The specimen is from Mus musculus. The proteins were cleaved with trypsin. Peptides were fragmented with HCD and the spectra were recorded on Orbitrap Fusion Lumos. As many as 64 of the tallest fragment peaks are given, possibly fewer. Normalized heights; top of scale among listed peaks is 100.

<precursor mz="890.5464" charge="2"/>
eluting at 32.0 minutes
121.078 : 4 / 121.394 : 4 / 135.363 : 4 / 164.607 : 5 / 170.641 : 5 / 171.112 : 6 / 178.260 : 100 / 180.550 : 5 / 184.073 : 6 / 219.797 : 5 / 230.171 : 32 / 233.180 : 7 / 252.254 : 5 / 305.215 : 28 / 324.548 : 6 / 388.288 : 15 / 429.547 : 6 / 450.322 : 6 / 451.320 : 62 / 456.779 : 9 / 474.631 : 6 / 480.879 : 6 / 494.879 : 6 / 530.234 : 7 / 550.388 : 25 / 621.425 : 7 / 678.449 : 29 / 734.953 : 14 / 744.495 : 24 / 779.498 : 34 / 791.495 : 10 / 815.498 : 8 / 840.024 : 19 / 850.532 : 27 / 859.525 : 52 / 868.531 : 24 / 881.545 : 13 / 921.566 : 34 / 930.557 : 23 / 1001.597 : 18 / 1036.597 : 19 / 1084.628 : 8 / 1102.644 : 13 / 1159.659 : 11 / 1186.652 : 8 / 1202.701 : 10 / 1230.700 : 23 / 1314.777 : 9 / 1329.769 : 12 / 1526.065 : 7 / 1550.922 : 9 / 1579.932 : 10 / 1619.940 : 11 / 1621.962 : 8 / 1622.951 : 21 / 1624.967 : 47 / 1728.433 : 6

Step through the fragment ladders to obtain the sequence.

The 2+ precursor at m/z 890.5464 corresponds to a neutral mass of 1779.078 Da.

y ladder from the C-terminus, baseline water + proton = 19.018:
y1 451.320: +432.302 = K(+304.21)
y2 550.388: +99.068 = V
y3 621.425: +71.037 = A
y4 678.449: +57.024 = G
y5 779.498: +101.049 = T
y6 850.532: +71.034 = A
y7 921.566: +71.034 = A
y8 1036.597: +115.031 = D
The whole peptide (MH+) lies 743.49 above the last y ion, matching a gap that this step does not resolve

With a proton (1.007) as the starting point, the b ladder from the N-terminus reads:
b? 744.495: +743.488 = a gap that this step does not resolve
b? 859.525: +115.030 = D
b? 930.557: +71.032 = A
b? 1001.597: +71.040 = A
b? 1102.644: +101.047 = T
b? 1159.659: +57.015 = G
b? 1230.700: +71.041 = A
b? 1329.769: +99.069 = V
Spacing between the final b ion and MH+ minus water: 432.31 = K(+304.21)

So far the sequence reads {743.488}DAATGAVK(+304.21), with masses in place of the unread parts.

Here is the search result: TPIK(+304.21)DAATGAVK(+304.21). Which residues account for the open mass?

743.488: TPIK(+304.21), 743.487 by calculation
Its calculated mass is 1779.075 Da, and the precursor gives 1779.078.

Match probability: 99%
Peak annotations: a2+ = 171.112 | tag ion = 305.215 | y1+ = 451.320 | b6-H2O++ = 456.779 | y2+ = 550.388 | y3+ = 621.425 | y4+ = 678.449 | y9++ = 734.953 | b4+ = 744.495 | y5+ = 779.498 | y10++ = 791.495 | y11++ = 840.024 | y6+ = 850.532 | b5+ = 859.525 | precursor-H2O++ = 881.545 | y7+ = 921.566 | b6+ = 930.557 | b7+ = 1001.597 | y8+ = 1036.597 | b8-H2O+ = 1084.628 | b8+ = 1102.644 | b9+ = 1159.659 | a10+ = 1202.701 | b10+ = 1230.700 | b11+ = 1329.769